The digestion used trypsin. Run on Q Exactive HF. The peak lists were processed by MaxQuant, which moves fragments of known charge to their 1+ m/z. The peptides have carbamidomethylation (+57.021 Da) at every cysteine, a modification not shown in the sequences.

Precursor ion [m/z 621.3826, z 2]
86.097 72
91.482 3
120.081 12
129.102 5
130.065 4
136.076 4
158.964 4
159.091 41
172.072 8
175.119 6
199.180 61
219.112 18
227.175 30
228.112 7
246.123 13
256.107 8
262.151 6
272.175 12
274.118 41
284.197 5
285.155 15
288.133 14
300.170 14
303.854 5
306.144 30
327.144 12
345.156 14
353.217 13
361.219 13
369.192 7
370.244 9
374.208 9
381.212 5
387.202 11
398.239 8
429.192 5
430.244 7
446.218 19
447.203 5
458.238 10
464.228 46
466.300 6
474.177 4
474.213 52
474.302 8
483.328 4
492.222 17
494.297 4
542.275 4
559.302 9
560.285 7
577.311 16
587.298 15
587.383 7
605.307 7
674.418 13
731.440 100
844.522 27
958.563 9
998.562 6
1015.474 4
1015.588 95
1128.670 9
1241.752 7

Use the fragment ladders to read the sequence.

Neutral mass 1240.751 Da (precursor m/z 621.3826, 2+).

Reading the y ions from the C-terminus, with water plus a proton (19.018) as the start:
y1 175.119: +156.101 = R
y2 262.151: +87.032 = S
y3 361.219: +99.068 = V
y4 474.302: +113.083 = L/I
y5 587.383: +113.081 = L/I
y6 674.418: +87.035 = S
y7 731.440: +57.022 = G
y8 844.522: +113.082 = L/I
y9 958.563: +114.041 = N
y10 1015.588: +57.025 = G
y11 1128.670: +113.082 = L/I
Step from the last y ion to MH+: 113.09 = L/I

The b ions, taken from the N-terminus, build up from a proton (1.007):
b2 227.175: +226.168 = possibly L/I + L/I
b3 284.197: +57.022 = G
b4 398.239: +114.042 = N

LLGNLGSLIVSR, calculated mass 1240.750 Da, is the peptide that was matched. The mass differences alone cannot distinguish L from I.

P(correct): 0.99
Identified fragments: 731.440 = y7; 1015.588 = y10; 86.097 = immonium L/I; 199.180 = a2; 227.175 = b2; 844.522 = y8; 285.155 = internal LGN; 361.219 = y3; 674.418 = y6; 958.563 = y9; 370.244 = a4; 1128.670 = y11; 474.302 = y4; 398.239 = b4; 172.072 = internal GN; 1241.752 = precursor; 587.383 = y5; 998.562 = y10-NH3; 175.119 = y1; 262.151 = y2; 381.212 = b4-NH3; 284.197 = b3; 494.297 = b5-NH3